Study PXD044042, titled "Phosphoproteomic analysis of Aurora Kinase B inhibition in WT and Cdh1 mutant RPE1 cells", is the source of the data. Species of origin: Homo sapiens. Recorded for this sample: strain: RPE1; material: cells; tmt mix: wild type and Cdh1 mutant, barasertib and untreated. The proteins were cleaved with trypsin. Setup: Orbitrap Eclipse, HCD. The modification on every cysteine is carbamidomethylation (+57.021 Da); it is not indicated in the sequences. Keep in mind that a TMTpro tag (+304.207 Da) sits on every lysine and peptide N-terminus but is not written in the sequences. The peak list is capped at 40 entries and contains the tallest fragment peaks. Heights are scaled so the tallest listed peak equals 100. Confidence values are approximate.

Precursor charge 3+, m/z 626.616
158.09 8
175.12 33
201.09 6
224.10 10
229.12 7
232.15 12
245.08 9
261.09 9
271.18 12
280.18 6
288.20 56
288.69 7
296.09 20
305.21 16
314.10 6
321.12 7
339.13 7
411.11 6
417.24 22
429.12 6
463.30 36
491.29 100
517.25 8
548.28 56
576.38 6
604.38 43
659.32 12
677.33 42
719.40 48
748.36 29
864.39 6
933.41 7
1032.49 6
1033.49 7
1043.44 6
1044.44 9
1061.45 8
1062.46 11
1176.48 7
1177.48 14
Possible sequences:
* WLDES[Phospho]DAEMELR [99%]
Modified residues: phosphorylation on S5 | Molecular formula: C71[13C]7H122N17[15N]2O30PS | Calculated mass: 1876.8239 Da | Share of listed intensity explained: 80% | From protein: Very-long-chain (3R)-3-hydroxyacyl-CoA dehydratase 3 (HACD3, Q9P035) | Protein's organism: Homo sapiens | Residues the ladder does not order: E4-D6
Ion assignments: 175.12 is y1 | 288.20 is y2 | 417.24 is y3 | 548.28 is y4 | 677.33 is y5 | 748.36 is y6 | 491.29 is b1 | 604.38 is b2 | 719.40 is b3 | 158.09 is y1-NH3 | 271.18 is y2-NH3 | 659.32 is y5-H2O | 1061.45 is y9-H3PO4 | 1176.48 is y10-H3PO4 | 1032.49 is b6-H3PO4 | 463.30 is a1 | 576.38 is a2 | 201.09 is AE internal | 229.12 is LD internal | 245.08 is DE internal | 261.09 is EM internal | 305.21 is intact tag | 1033.49 is b6-H3PO4 M+1